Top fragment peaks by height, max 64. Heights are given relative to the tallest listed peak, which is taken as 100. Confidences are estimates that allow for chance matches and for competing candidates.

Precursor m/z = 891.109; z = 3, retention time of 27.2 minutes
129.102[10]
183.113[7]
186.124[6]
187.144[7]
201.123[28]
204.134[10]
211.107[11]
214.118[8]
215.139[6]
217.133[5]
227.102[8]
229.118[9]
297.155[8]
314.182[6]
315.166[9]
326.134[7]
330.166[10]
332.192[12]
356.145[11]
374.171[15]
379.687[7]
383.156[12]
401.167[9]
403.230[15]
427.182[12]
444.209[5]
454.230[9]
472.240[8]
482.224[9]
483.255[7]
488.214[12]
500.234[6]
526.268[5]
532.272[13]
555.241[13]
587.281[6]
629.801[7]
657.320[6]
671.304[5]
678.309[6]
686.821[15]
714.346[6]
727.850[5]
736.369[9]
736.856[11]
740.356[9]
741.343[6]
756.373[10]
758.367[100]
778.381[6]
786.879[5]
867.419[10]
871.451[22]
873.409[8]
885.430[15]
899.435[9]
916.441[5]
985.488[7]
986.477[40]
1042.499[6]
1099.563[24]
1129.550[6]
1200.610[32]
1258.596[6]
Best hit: EVDGVKQEPFENVTIDIPEEAQGK (prob. 0.99)
Modified residues: none
Calculated monoisotopic mass: 2670.3025 Da
Matched intensity: 83%
Measured neutral mass: 2670.305 Da
Interpreted peaks:
129.102[10] (y1-H2O)
183.113[7] (none)
186.124[6] (y2-H2O)
187.144[7] (TI-CO internal)
201.123[28] (a2)
204.134[10] (y2)
211.107[11] (b2-H2O)
214.118[8] (NV internal)
215.139[6] (TI internal)
217.133[5] (none)
227.102[8] (EP internal)
229.118[9] (b2)
297.155[8] (none)
314.182[6] (y3-H2O)
315.166[9] (y3-NH3)
326.134[7] (b3-H2O)
330.166[10] (TID internal)
332.192[12] (y3)
356.145[11] (PEE internal)
374.171[15] (EPF internal)
379.687[7] (y7²⁺)
383.156[12] (b4-H2O)
401.167[9] (b4)
403.230[15] (y4)
427.182[12] (PEEA internal)
444.209[5] (ENVT internal)
454.230[9] (none)
472.240[8] (a5)
482.224[9] (b5-H2O)
483.255[7] (KQEP internal)
488.214[12] (PFEN internal)
500.234[6] (b5)
526.268[5] (none)
532.272[13] (y5)
555.241[13] (PEEAQ internal)
587.281[6] (PFENV internal)
629.801[7] (b11²⁺)
657.320[6] (none)
671.304[5] (none)
678.309[6] (b12-NH3²⁺)
686.821[15] (b12²⁺)
714.346[6] (none)
727.850[5] (none)
736.369[9] (none)
736.856[11] (none)
740.356[9] (y7-H2O)
741.343[6] (y7-NH3)
756.373[10] (none)
758.367[100] (y7)
778.381[6] (none)
786.879[5] (b14²⁺)
867.419[10] (b8-H2O)
871.451[22] (y8)
873.409[8] (none)
885.430[15] (b8)
899.435[9] (none)
916.441[5] (none)
985.488[7] (none)
986.477[40] (y9)
1042.499[6] (none)
1099.563[24] (y10)
1129.550[6] (b10)
1200.610[32] (y11)
1258.596[6] (b11)

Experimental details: Sample details: material: biological traces on historical clothing; extract: SDS-PAGE single band, trypsin digest. Digestion was done with trypsin. Measurements were performed with Orbitrap Astral as the instrument.